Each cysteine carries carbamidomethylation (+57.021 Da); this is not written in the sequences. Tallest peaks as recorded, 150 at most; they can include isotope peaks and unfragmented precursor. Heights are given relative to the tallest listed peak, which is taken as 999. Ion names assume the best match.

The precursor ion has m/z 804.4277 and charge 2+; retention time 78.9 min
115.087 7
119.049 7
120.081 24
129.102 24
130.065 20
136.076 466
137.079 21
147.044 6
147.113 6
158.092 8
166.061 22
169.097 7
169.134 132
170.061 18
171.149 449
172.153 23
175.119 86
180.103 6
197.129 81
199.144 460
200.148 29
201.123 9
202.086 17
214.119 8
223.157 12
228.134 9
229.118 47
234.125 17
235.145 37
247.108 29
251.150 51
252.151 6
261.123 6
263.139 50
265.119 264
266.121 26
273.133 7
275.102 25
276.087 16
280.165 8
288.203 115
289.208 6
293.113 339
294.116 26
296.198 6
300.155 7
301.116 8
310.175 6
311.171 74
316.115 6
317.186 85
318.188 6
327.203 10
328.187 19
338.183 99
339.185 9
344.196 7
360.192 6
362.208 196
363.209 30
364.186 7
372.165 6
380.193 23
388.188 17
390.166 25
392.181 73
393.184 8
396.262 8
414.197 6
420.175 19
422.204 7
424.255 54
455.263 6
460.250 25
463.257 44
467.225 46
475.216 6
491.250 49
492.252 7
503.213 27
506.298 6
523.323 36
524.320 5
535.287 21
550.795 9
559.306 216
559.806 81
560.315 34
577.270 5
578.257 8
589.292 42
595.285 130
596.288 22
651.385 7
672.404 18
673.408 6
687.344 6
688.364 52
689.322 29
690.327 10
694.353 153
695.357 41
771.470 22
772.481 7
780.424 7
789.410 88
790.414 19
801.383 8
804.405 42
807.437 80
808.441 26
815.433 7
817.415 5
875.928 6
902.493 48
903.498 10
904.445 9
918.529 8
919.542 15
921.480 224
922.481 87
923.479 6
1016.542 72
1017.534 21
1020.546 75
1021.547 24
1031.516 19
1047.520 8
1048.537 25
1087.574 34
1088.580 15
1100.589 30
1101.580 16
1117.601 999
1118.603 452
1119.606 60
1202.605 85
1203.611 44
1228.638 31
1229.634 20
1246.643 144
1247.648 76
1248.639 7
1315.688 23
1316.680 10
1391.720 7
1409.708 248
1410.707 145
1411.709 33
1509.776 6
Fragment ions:
136.076,immonium Y
137.079,immonium Y 13C
158.092,y1-NH3
169.134,int(PV-CO)
171.149,a2
172.153,a2 13C
175.119,y1
197.129,int(PV)
199.144,b2
200.148,b2 13C
214.119,int(VN)
228.134,int(NL)
235.145,int(VY-CO)
263.139,int(VY)
311.171,int(PVN)
327.203,int(VNL)
338.183,y2
339.185,y2 13C
344.196,b3-H2O
362.208,b3
363.209,b3 13C
390.166,int(YEP)
392.181,int(VYE)
393.184,int(VYE) 13C
424.255,int(PVNL)
455.263,int(NLVQ)
463.257,a4
467.225,y3
491.250,b4
492.252,b4 13C
523.323,int(PVNLV)
550.795,y9-NH3^2
559.306,y9^2
559.806,y9^2 13C
577.270,y4-H2O
578.257,y4-NH3
595.285,y4
596.288,y4 13C
651.385,int(PVNLVQ)
694.353,y5
695.357,y5 13C
807.437,y6
808.441,y6 13C
904.445,y7-NH3
921.480,y7
922.481,y7 13C
923.479,y7 13C2
1020.546,y8
1021.547,y8 13C
1117.601,y9
1118.603,y9 13C
1119.606,y9 13C2
1228.638,y10-H2O
1229.634,y10-H2O 13C
1246.643,y10
1247.648,y10 13C
1409.708,y11
1410.707,y11 13C
1411.709,y11 13C2
Peptide: VVYEPVNLVQEYR (very high, 99%)
PTMs: none
Mass error: +3.3 ppm
Share of listed intensity explained: 71%
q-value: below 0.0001
Measured neutral mass: 1606.841 Da
Stretches of unproven order: none
Apparently also in the isolation window: EYIDANLTVEGDLR (2+, m/z 804.39): y2 288.203, b2 293.113, y4 460.250, y5 589.292, y6 688.364, y7 789.410, y8 902.493, y9 1016.542, y10 1087.574, y11 1202.605, y12 1315.688

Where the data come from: Sample organism: Paracoccus denitrificans PD1222. The proteins had been digested by trypsin. The mass spectrometer was Q Exactive.